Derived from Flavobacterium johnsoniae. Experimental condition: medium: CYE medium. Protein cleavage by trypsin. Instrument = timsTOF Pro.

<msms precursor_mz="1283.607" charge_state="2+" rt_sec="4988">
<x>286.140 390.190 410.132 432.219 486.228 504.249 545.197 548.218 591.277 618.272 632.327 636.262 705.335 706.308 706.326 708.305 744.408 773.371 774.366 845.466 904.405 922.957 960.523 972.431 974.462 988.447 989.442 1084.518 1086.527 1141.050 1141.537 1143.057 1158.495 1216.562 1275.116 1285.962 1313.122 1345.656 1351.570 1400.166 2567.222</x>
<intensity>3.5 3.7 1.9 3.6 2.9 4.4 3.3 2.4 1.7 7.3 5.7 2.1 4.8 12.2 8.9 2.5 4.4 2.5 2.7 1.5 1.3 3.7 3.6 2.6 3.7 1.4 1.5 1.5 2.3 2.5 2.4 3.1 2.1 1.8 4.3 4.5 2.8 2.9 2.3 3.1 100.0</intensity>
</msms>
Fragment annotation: y6 = 744.408; y7 = 845.466; y16++ = 974.462; y19++ = 1141.050; b3 = 286.140; b5 = 504.249; b7 = 706.308; b9 = 989.442; b5-H2O = 486.228; b10-H2O = 1084.518
Candidate: DGIFAN[Deamidated]SPWIDENFNTIQAWAR
Reliability: very weak
Also possible: none found
Observed mass: 2565.199 Da